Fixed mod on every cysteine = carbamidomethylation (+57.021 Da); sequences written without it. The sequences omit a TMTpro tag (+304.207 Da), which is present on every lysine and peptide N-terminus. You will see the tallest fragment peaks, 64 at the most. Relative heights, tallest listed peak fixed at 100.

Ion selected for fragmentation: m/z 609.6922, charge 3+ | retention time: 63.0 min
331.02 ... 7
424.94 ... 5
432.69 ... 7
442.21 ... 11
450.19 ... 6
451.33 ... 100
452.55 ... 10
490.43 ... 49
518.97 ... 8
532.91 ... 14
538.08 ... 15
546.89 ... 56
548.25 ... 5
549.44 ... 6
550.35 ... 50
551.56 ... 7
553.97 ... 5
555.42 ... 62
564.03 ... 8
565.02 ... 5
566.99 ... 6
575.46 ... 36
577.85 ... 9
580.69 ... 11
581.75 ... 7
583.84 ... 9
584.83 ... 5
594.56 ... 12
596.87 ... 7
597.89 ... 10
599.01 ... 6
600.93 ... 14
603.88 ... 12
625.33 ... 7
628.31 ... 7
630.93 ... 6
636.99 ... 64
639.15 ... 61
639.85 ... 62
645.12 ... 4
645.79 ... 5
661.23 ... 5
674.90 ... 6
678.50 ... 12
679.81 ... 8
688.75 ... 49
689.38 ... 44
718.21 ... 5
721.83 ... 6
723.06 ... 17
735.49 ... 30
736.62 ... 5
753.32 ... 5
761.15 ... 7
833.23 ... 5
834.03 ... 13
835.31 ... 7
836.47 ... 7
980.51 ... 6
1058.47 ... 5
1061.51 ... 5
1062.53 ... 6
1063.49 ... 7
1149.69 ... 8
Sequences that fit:
  SDLESRREVK - 80%
  anything else - 20%
Precursor neutral mass: 1826.055 Da
Peak assignments: 451.33 -> y1; 550.35 -> y2; 603.88 -> precursor-H2O+++; 639.15 -> b8++; 688.75 -> b9++

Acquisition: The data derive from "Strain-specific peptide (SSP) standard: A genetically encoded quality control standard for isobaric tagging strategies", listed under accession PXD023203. Sample: Mus musculus. Conditions of this sample: material: liver; mixed channels: liver from 8 mouse strains (129S1/SvImJ, A/J, C57BL/6J, CAST/EiJ, NOD/ShiLtJ, NZO/HlLtJ, PWK/PhJ, WSB/EiJ). Proteins were proteolysed with trypsin. The fragmentation method was CID, and the measurements were made on Orbitrap Eclipse. MS2 resolution: low (0.5 m/z tolerance).